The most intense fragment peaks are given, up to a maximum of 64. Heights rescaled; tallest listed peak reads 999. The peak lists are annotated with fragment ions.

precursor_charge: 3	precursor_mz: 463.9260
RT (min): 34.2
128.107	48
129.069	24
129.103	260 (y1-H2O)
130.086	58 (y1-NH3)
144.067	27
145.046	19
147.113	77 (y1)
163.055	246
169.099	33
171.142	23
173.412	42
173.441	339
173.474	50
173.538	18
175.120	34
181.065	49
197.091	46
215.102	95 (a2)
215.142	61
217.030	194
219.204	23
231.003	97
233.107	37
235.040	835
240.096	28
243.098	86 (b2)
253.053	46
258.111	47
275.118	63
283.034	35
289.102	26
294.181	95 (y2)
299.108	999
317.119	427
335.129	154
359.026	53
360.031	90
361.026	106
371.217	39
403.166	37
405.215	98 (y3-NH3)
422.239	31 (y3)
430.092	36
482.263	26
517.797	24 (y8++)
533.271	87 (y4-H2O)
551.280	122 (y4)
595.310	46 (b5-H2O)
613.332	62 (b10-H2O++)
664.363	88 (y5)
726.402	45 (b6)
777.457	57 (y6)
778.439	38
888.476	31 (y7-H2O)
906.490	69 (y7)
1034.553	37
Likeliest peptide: [Acetyl]-AEIKELLEQFK
Match confidence: confident, 99%
Modifications: acetylation on the N-terminus; Chemical formula: C64H104N14O20; Calculated monoisotopic mass: 1388.7551 Da; Matched intensity: 24%; Bonds covered: 9 of 10; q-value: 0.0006; Protein: 2-hydroxyglutaryl-CoA dehydratase D-component (hgdB, D5RC19); Organism: Fusobacterium nucleatum; Precursor neutral mass: 1388.756 Da

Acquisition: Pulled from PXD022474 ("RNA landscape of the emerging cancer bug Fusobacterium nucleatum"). The biological material was derived from Fusobacterium nucleatum subsp. nucleatum ATCC 23726. The sample: strain: ATCC 23726. Proteolysis: trypsin. Recorded with HCD fragmentation (instrument: Orbitrap Fusion).